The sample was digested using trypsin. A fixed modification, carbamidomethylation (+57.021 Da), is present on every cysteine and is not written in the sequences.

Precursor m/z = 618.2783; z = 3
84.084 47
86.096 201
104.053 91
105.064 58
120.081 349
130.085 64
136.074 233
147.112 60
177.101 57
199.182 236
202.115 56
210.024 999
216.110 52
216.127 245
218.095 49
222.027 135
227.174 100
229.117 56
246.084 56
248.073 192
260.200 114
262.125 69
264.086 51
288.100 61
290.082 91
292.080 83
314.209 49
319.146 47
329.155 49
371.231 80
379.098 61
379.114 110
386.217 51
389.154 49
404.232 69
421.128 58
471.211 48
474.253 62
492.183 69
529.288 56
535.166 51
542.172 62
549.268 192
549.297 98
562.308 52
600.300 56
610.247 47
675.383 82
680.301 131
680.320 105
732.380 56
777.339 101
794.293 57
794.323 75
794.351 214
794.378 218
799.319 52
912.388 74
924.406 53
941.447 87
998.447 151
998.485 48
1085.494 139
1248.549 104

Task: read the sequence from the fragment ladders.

The precursor sits at m/z 618.2783 with charge 3+, so the neutral mass is 1851.813 Da.

The y ladder begins at 19.018 (water plus a proton) and is read from the C-terminus:
y1 147.112: +128.094 = K
y2 260.200: +113.088 = L/I
y4 549.268: +289.068 = maybe C(+57.02) + E; order not shown
y5 680.320: +131.052 = M
y6 794.351: +114.031 = N
y8 998.447: +204.096 = maybe F + G; order not shown
y9 1085.494: +87.047 = S
y10 1248.549: +163.055 = Y
Subtracting the last y ion from MH+: 604.27 = a gap of unknown composition

Beginning at a proton (1.007), read the b ions from the N-terminus:
b2 227.174: +226.167 = possibly L/I + L/I
b3 314.209: +87.035 = S
b4 474.253: +160.044 = C(+57.02)

The complement of y 1248.549 lies 131.03 from b 474.253: M

These singly charged ions give only part of the sequence: [226.167]SCMYS[204.096]NM[289.068]LK. L = Leu or Ile.

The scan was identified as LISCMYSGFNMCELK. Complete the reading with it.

- LI: calculated 226.168, observed 226.167
- GF: calculated 204.090, observed 204.096
- C[Carbamidomethyl]E: calculated 289.073, observed 289.068
Whole peptide: calculated 1851.803 Da, measured 1851.813.

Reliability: 99%
Labelled peaks:
ion	m/z
immonium F	120.081
a(2)	199.182
immonium Y	136.074
y(6)	794.351
immonium L/I	86.096
int. SC	248.073
y(4)	549.268
y(8)	998.447
y(9)	1085.494
y(2)	260.200
int. SCM	379.114
y(5)	680.320
y(10)	1248.549
y(6)-NH3	777.339
b(2)	227.174
immonium M	104.053
int. CE	290.082
y(7)	941.447
int. CM	292.080
y(3)-H2O	371.231
b(8)	912.388
int. FN	262.125
y(1)-NH3	130.085
b(4)	474.253
int. SCMY	542.172
y(1)	147.112
int. MCE	421.128
y(7)-NH3	924.406
int. CM-CO	264.086
int. NMCE	535.166
y(6)-NH3^2	389.154
b(3)	314.209
y(7)^2	471.211
immonium K-NH3	84.084
int. GFN	319.146